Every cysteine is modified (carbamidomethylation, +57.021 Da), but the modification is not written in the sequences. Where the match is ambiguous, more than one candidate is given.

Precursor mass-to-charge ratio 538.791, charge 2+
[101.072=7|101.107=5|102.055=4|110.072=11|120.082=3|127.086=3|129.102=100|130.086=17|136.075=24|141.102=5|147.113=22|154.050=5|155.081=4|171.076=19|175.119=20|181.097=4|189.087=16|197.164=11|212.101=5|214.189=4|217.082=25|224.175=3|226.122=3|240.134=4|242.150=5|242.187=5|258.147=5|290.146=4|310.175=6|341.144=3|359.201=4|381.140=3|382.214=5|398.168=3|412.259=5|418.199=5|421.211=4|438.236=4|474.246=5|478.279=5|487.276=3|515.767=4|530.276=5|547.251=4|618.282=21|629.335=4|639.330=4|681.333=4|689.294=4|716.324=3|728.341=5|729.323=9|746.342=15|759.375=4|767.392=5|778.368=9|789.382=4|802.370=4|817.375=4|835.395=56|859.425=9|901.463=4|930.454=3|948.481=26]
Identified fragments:
- 129.102: y(1)-H2O
- 835.395: y(7)
- 948.481: y(8)
- 136.075: Imm-Y
- 147.113: y(1)
- 130.086: y(1)-NH3
- 778.368: y(6)
- 101.072: Imm-Q
- 310.175: y(2)
- 101.107: a(1)
- 767.392: b(7)
- 530.276: precursor-NH3(2+)
- 242.187: b(2)
- 418.199: y(7)(2+)
- 681.333: y(5)
- 102.055: Imm-E
- 421.211: y(3)-NH3
- 817.375: y(7)-H2O
- 438.236: y(3)
- 214.189: a(2)
- 930.454: b(8)
- 398.168: GPNE internal
- 341.144: PNE internal
- 224.175: b(2)-H2O
Candidate: KLGPNEQYK
ID confidence: 99%
Modifications: none
Share of listed intensity explained: 54%
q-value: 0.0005
Protein match: Cytochrome c oxidase subunit NDUFA4 (Ndufa4, Q62425)
Observed mass: 1075.567 Da
Specificity: one end was not made by the enzyme
Order not shown by the fragments: N5-E6

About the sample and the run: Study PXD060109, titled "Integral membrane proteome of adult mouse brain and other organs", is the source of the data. The sample material stems from Mus musculus. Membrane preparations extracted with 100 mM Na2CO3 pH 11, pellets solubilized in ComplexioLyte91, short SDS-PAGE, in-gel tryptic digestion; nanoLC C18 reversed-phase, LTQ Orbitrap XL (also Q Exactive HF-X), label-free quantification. Conditions of this sample: genotype: wild type; material: heart; extract: integral membrane fraction (carbonate-extracted); time: adult. Enzyme used for proteolysis: trypsin.